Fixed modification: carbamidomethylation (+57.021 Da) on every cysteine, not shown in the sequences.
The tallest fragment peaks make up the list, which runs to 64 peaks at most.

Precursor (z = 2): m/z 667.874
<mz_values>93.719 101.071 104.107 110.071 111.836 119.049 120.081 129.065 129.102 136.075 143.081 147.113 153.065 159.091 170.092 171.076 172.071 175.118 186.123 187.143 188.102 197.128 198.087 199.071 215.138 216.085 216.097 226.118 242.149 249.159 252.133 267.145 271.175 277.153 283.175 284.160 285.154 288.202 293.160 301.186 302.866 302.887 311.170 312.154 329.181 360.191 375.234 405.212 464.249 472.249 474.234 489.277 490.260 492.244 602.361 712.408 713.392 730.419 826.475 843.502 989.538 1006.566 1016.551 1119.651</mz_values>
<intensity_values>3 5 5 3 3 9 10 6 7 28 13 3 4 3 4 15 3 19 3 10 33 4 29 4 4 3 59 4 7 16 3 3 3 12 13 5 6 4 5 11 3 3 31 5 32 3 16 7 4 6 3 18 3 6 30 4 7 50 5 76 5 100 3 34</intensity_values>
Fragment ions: y1 175.118, y2 288.202, y3 375.234, y8 1006.566, y9 1119.651, b2 216.097, b3 329.181, y2-NH3 271.175, y8-NH3 989.538, b2-H2O 198.087, b2-NH3 199.071, b3-H2O 311.170, b3-NH3 312.154, b8-NH3²⁺ 472.249, a2 188.102, a3 301.186, internal TL-CO 187.143, internal TL-H2O 197.128, internal TL 215.138, internal LQ 242.149, imm. Q 101.071, imm. F 120.081
Putative IDs:
#1 NTLQKDIFSIR (98%)
Matched intensity: 52%
Backbone bonds with an ion: 5 of 10
From protein: Immunity-related GTPase family M protein 3 (Igtp, Q9DCE9)
Location: 255-265
Measured neutral mass: 1333.733 Da

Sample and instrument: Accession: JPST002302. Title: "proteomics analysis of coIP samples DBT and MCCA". Organism of origin: Mus musculus. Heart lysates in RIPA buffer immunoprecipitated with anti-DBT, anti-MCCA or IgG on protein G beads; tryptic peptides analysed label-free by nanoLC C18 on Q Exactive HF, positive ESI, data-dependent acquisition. Sample conditions: genotype: wild type; treatment: IgG control pull-down. enzyme=trypsin. Peptides were fragmented with HCD.